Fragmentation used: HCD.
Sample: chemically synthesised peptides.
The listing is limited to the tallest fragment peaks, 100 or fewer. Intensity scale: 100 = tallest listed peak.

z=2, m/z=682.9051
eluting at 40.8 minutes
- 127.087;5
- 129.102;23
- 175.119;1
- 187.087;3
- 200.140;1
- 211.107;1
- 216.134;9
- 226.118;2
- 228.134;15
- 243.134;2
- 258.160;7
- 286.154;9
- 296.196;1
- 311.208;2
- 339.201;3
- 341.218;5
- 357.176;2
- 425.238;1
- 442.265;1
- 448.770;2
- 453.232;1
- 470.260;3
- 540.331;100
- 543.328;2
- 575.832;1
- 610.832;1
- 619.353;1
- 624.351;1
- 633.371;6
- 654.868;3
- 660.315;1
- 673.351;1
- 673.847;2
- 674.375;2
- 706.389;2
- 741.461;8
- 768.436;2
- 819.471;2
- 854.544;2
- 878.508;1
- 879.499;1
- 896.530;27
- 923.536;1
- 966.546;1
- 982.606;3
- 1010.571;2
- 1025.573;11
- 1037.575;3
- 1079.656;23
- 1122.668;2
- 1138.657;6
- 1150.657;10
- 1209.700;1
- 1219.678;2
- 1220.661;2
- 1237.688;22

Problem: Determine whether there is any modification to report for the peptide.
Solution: Nope.

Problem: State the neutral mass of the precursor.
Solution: Applying (m/z − 1.00728) × 2 yields 1363.796 Da.

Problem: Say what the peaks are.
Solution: y1 175.12 | int(PGA) 226.12 | int(LE) 243.13 | a2 258.16 | b2 286.15 | int(PGAL) 339.20 | y10++ 540.33 | b6 624.35 | y11++ 633.37 | y6 741.46 | y7 854.54 | y9 982.61 | y10 1079.66

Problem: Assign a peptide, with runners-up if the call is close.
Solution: VWPGALPKVLER, confident

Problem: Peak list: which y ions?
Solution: y1, y6, y7, y9, y10 and y11.